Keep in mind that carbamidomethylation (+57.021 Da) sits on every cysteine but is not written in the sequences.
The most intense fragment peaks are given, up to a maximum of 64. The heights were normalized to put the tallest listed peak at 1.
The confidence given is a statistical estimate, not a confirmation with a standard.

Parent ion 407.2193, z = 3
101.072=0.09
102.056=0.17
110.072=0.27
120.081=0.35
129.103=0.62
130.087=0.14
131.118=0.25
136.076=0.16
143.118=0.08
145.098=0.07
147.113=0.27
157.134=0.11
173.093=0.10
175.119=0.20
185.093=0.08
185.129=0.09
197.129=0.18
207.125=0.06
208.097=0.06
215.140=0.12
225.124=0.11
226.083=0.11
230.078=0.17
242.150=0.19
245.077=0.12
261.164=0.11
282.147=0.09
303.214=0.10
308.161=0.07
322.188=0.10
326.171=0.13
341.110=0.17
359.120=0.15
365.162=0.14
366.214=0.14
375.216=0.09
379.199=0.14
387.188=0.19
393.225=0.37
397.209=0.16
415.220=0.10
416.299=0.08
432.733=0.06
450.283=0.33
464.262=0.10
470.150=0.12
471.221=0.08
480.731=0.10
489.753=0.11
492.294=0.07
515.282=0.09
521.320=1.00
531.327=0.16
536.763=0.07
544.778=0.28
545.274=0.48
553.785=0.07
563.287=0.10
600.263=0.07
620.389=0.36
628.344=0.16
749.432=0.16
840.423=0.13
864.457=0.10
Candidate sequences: {"LQNDEVAFRK": "99%"}
Mass error: +0.3 ppm; Bonds covered: 9 of 9; Protein match: Small ribosomal subunit protein eS1 (RPS3A, P61247); Location: 74-83; Stretches of unproven order: none
Assignments: y(1) 147.113, y(2) 303.214, y(3) 450.283, y(4) 521.320, y(4)^2 261.164, y(5) 620.389, y(6) 749.432, y(6)^2 375.216, y(7) 864.457, y(7)^2 432.733, y(8)^2 489.753, y(9)^2 553.785, b(2) 242.150, b(4) 471.221, b(5) 600.263, y(1)-18 129.103, y(1)-17 130.087, y(6)-18^2 366.214, y(9)-18^2 544.778, y(9)-17^2 545.274, b(2)-17 225.124, int(ND) 230.078, int(DE) 245.077, int(NDE-18) 341.110, int(NDE) 359.120, immonium Q 101.072, immonium E 102.056, immonium F 120.081

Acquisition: The sample is from Homo sapiens. The sample: material: bladder tissue; method: LC-MS/MS, Q Exactive HF. The data were collected using HCD fragmentation.